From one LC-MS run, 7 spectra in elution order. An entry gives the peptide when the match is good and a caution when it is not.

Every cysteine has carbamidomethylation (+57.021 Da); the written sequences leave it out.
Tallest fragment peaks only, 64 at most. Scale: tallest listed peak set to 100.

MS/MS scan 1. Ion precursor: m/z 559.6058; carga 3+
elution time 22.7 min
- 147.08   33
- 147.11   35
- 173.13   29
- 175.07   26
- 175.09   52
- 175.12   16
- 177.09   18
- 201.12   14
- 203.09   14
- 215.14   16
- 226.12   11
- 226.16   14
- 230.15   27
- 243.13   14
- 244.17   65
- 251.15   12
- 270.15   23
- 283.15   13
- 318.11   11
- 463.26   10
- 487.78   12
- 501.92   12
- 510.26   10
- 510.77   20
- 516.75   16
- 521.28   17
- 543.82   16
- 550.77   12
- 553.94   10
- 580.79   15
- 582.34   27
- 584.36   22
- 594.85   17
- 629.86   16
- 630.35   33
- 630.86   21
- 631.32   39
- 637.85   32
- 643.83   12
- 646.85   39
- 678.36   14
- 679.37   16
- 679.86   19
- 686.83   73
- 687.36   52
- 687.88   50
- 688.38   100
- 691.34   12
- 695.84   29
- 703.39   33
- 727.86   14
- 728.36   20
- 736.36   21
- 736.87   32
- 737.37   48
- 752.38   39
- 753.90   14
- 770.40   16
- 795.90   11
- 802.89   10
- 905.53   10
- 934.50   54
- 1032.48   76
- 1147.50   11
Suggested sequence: AMDPRQPAMM(+15.99)ADVVK at M+1, probability 85%; AMDPRQPAM(+15.99)MADVVK at M+1, probability 15%
Positional isomers that this scan does not fully resolve.
PTMs: oxidation on M10
Calculated mass: 1674.7892 Da
Fragment assignments (top candidate):
y1: 147.11
y3²⁺: 173.13
y6: 678.36
y11²⁺: 631.32
y12²⁺: 679.86
y13²⁺: 737.37
y14²⁺: 802.89
b2: 203.09
b3: 318.11
y13-H2O²⁺: 728.36
a2: 175.09
y6 iso1: 679.37

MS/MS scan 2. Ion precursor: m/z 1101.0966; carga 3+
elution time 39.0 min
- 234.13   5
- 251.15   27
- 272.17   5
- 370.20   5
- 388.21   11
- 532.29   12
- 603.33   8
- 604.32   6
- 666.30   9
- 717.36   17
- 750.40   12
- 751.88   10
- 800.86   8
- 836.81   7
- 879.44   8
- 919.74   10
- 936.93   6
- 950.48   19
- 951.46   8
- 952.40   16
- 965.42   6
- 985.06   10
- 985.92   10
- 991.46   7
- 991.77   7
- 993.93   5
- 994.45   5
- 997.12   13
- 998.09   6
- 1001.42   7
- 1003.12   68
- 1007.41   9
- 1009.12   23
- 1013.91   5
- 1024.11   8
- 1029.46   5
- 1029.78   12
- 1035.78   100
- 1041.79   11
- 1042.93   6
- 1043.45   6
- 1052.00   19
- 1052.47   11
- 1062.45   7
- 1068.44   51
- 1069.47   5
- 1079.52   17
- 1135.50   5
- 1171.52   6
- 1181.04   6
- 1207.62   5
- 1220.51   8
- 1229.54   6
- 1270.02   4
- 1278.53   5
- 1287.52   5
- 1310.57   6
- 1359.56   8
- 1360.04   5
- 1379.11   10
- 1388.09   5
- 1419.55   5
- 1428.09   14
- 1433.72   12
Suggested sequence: LHHYDERS(+79.97)DGES(+79.97)DS(+79.97)PEKEAEFAPYPR, probability 80%
Fragment assignments:
y2: 272.17
y4: 532.29
y5: 603.33
y6: 750.40
y7: 879.44
y8: 950.48
y9: 1079.52
y10: 1207.62
y12: 1433.72
y12²⁺: 717.36
y13²⁺: 800.86
b2: 251.15
b3: 388.21
b5: 666.30
b11: 1419.55
y13-H3PO4²⁺: 751.88
y17-H3PO4²⁺: 985.92
b3-H2O: 370.20
b9-H3PO4: 1135.50
p-H3PO4³⁺: 1068.44

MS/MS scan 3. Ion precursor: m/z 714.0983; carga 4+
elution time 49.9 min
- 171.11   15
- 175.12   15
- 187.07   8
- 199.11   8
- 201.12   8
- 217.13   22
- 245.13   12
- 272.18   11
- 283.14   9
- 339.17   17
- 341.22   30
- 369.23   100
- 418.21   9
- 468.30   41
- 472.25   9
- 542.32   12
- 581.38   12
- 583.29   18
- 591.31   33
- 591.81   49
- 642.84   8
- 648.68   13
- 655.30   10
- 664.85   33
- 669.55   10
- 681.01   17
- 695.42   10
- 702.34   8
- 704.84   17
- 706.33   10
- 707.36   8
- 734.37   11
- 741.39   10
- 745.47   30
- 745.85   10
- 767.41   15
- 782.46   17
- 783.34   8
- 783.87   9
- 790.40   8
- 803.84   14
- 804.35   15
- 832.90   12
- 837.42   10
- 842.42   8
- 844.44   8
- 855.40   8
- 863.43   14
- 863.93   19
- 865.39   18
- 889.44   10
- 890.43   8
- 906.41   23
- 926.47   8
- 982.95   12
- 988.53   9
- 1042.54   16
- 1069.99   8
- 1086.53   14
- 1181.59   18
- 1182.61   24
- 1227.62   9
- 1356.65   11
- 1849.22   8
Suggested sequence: AVSS(+79.97)PPTS(+79.97)PRPGSAATISSSASNIVPPR at M+2, probability 20%; AVSS(+79.97)PPTSPRPGS(+79.97)AATISSSASNIVPPR at M+2, probability 5%; AVS(+79.97)S(+79.97)PPTSPRPGSAATISSSASNIVPPR at M+2, probability 5%; AVS(+79.97)SPPTS(+79.97)PRPGSAATISSSASNIVPPR at M+2, probability 5%
Positional isomers that this scan does not fully resolve.
Fragment assignments (top candidate):
y1: 175.12
y2: 272.18
y3: 369.23
y4: 468.30
y5: 581.38
y6: 695.42
y7: 782.46
b2: 171.11
b16-H2O²⁺: 803.84

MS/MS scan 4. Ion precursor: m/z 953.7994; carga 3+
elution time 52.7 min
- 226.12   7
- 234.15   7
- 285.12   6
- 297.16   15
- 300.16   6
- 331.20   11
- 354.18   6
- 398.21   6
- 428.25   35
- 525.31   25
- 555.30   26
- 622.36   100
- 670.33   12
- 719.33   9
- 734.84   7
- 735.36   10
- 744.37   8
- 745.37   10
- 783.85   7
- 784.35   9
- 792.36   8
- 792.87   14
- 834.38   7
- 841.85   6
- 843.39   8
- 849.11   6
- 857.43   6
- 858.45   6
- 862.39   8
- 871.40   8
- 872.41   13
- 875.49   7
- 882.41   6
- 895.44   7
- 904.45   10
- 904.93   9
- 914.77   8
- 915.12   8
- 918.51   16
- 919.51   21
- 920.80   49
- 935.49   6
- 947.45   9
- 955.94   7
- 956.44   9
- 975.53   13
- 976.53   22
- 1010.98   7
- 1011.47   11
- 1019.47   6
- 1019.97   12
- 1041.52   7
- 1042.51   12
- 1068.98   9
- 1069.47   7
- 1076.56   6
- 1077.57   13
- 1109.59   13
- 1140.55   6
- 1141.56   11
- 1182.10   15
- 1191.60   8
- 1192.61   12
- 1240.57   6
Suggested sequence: S(+79.97)QSLPHSATVTLSGTSDPHALADSALSK at M+1, probability 80%; SQS(+79.97)LPHSATVTLSGTSDPHALADSALSK at M+1, probability 5%
Positional isomers that this scan does not fully resolve.
Fragment assignments (top candidate):
y2: 234.15
y9: 875.49
y11: 1109.59
y11²⁺: 555.30
y15²⁺: 735.36
y19²⁺: 935.49
y24²⁺: 1182.10
y9-NH3: 858.45
b3-H3PO4: 285.12
b4-H3PO4: 398.21
b20-NH3²⁺: 1019.47
p-H3PO4³⁺: 920.80
p-H2O³⁺: 947.45
internal LAD: 300.16
b20-NH3²⁺ iso1: 1019.97

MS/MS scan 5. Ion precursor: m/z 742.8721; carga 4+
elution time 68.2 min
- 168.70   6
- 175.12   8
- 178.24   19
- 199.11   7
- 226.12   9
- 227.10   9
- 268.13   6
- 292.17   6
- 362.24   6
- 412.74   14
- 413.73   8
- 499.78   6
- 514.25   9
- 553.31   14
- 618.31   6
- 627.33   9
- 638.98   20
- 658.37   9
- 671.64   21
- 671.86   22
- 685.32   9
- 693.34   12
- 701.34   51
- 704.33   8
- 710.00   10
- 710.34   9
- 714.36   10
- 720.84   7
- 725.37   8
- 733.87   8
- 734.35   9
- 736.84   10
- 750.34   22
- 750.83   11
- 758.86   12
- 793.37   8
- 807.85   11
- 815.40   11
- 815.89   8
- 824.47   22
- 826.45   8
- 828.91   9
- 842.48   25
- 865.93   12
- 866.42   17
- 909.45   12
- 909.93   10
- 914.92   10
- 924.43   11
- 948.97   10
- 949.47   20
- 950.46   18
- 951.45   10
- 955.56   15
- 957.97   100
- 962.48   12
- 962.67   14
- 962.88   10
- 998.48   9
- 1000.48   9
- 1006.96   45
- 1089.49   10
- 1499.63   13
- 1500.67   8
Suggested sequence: YKPAPLATLPSTLDPAEYDVS(+79.97)PETRR at M+1, probability 90%
PTMs: phosphorylation on S21
Calculated mass: 2966.4427 Da
Fragment assignments:
y1: 175.12
y5: 658.37
y7: 924.43
y12²⁺: 750.34
y13²⁺: 807.85
y15²⁺: 914.92
y17²⁺: 1006.96
y17³⁺: 671.64
b2: 292.17
b8: 842.48
b9: 955.56
y7-H3PO4: 826.45
y7-H3PO4²⁺: 413.73
y12-H3PO4²⁺: 701.34
y13-H3PO4²⁺: 758.86
y14-H3PO4²⁺: 815.40
y15-H3PO4²⁺: 865.93
y16-H3PO4²⁺: 909.45
y17-H3PO4²⁺: 957.97
b8-H2O: 824.47
b8-H2O²⁺: 412.74
internal PE-CO: 199.11
internal PE: 227.10
internal PSTLD: 514.25
y15-H3PO4²⁺ iso1: 866.42

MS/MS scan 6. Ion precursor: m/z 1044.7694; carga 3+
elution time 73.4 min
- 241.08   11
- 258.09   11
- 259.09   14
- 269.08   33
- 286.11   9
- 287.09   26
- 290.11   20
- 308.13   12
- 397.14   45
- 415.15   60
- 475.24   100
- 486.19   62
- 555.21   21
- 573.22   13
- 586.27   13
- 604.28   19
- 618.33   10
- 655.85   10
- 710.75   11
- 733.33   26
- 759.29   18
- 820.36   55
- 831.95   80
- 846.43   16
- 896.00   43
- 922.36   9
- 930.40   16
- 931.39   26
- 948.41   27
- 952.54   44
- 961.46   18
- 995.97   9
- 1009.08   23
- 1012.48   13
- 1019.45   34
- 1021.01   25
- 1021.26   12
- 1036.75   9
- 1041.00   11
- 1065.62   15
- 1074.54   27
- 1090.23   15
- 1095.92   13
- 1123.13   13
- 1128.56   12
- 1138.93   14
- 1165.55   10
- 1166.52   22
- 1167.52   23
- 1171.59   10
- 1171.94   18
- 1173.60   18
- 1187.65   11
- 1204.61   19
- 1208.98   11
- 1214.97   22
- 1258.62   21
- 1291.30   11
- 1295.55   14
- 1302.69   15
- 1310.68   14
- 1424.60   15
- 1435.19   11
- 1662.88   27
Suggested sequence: GTQQAS(+79.97)EGYFSQSQEEEFAQSEEPCAK, probability 35%; GT(+79.97)QQASEGYFSQSQEEEFAQSEEPCAK, probability 30%; GTQQASEGYFS(+79.97)QSQEEEFAQSEEPCAK, probability 10%; GTQQASEGYFSQS(+79.97)QEEEFAQSEEPCAK, probability 10%
Positional isomers that this scan does not fully resolve.
Fragment assignments (top candidate):
y4: 475.24
y5: 604.28
y6: 733.33
y7: 820.36
y8: 948.41
y9: 1019.45
y10: 1166.52
y11: 1295.55
y12: 1424.60
y5-H2O: 586.27
y8-H2O: 930.40
y8-NH3: 931.39
y10 iso1: 1167.52

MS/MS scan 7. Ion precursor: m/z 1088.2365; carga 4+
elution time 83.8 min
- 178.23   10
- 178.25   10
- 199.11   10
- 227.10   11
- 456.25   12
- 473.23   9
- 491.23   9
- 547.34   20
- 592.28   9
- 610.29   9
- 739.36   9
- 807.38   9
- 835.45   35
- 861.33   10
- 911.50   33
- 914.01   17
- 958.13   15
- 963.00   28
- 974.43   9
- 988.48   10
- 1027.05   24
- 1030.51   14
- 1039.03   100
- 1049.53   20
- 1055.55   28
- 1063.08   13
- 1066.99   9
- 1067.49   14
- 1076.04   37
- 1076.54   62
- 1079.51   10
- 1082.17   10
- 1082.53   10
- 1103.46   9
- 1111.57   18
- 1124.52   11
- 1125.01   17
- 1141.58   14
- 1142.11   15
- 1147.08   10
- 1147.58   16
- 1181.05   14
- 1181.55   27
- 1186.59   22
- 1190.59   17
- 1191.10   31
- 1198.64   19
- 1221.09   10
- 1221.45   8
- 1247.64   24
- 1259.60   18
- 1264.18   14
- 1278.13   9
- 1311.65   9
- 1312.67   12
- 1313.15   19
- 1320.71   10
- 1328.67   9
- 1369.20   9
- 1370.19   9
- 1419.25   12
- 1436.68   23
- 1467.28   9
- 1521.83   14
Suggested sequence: TSES(+79.97)SEEFLEEEPEQGVIDFEDESGDKDAQPALETQPR at M+2, probability 10%; TSESS(+79.97)EEFLEEEPEQGVIDFEDESGDKDAQPALETQPR at M+2, probability 10%; T(+79.97)SESSEEFLEEEPEQGVIDFEDESGDKDAQ(+0.98)PALETQPR at M+1, probability 10%; T(+79.97)SESSEEFLEEEPEQGVIDFEDESGDKDAQPALETQPR at M+2, probability 10%
Fragment assignments (top candidate):
y8: 911.50
y8²⁺: 456.25
y19²⁺: 1066.99
y20²⁺: 1124.52
y21²⁺: 1181.05
y19²⁺ iso1: 1067.49
y21²⁺ iso1: 1181.55

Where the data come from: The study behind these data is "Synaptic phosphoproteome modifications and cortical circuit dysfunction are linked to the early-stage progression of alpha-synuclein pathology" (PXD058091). The sample was taken from Mus musculus. Sample conditions: strain: C57; material: sensorimotor cortex homogenate; treatment: alpha-synuclein preformed fibrils; time: 3 months post-injection; extract: phosphopeptide enrichment (PolyMAC). The protease used was trypsin. Tandem mass spectra were obtained on Orbitrap Fusion Lumos by means of HCD fragmentation.